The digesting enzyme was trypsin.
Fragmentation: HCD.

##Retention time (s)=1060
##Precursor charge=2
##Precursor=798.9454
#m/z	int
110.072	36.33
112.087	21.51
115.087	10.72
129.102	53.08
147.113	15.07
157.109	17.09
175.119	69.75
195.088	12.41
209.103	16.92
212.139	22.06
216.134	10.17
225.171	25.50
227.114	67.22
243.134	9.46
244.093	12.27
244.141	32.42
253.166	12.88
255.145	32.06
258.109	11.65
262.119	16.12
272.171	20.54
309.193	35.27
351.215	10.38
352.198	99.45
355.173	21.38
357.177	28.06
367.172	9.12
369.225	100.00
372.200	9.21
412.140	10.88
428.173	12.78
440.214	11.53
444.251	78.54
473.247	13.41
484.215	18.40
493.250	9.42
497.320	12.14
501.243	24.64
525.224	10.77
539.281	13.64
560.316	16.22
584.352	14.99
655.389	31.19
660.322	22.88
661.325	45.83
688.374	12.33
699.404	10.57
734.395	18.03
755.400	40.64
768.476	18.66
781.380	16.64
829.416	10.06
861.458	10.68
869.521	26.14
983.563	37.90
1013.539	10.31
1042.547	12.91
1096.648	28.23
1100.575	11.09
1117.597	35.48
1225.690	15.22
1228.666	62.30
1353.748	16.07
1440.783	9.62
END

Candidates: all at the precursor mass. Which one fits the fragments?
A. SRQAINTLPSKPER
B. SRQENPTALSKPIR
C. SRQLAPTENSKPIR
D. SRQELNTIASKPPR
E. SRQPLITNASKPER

Pick D, SRQELNTIASKPPR.

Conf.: confident, 99%
Identified fragments: y1 = 175.119; y2 = 272.171; y3 = 369.225; y4 = 497.320; y5 = 584.352; y6 = 655.389; y7 = 768.476; y8 = 869.521; y9 = 983.563; y10 = 1096.648; y11 = 1225.690; y12 = 1353.748; b2 = 244.141; b3 = 372.200; b4 = 501.243; b7 = 829.416; b9 = 1013.539; b10 = 1100.575; b11 = 1228.666; y1-H2O = 157.109; y2-NH3 = 255.145; y3-H2O = 351.215; y3-NH3 = 352.198; b2-NH3 = 227.114; b3-NH3 = 355.173; b4-NH3 = 484.215; a4 = 473.247; internal-SK = 216.134; internal-EL = 243.134; internal-QE = 258.109; internal-ELN = 357.177; immonium R-NH3 = 112.087